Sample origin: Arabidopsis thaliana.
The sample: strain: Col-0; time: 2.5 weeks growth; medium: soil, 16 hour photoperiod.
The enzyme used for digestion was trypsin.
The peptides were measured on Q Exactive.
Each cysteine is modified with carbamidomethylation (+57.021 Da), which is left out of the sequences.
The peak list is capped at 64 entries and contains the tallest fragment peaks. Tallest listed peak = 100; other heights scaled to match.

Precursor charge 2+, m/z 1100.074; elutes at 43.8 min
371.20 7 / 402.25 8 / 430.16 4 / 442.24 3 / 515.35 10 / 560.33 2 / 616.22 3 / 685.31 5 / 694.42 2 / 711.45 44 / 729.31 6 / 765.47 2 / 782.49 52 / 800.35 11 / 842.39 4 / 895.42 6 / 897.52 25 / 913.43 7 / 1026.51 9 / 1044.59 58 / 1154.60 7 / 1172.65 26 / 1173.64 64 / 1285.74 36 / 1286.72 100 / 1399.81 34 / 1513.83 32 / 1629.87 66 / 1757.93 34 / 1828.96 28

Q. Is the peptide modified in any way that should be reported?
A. Yes, modified as follows: deamidation on Q11.

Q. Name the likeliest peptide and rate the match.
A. ALGEAQDDILQ(deam)FDAPVLINR, probability 0.99

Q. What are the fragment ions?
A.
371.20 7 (b4) / 402.25 8 (y3) / 430.16 4 (int AQDD) / 442.24 3 (b5) / 515.35 10 (?) / 560.33 2 (?) / 616.22 3 (?) / 685.31 5 (b7) / 694.42 2 (y6-NH3) / 711.45 44 (y6) / 729.31 6 (?) / 765.47 2 (y7-NH3) / 782.49 52 (y7) / 800.35 11 (b8) / 842.39 4 (?) / 895.42 6 (b9-H2O) / 897.52 25 (y8) / 913.43 7 (b9) / 1026.51 9 (b10) / 1044.59 58 (y9) / 1154.60 7 (?) / 1172.65 26 (?) / 1173.64 64 (y10) / 1285.74 36 (?) / 1286.72 100 (y11) / 1399.81 34 (y12) / 1513.83 32 (?) / 1629.87 66 (y14) / 1757.93 34 (y15) / 1828.96 28 (y16)

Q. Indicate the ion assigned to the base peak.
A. That's y11 at m/z 1286.72, in other words the last 11 residues (LQFDAPVLINR), charge 1+.

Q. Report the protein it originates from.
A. Lipoxygenase 2, chloroplastic (LOX2, P38418), residues 370 to 389 (shared; other genes: 4).

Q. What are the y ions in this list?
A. y3, y6, y7, y8, y9, y10, y11, y12, y14, y15 and y16.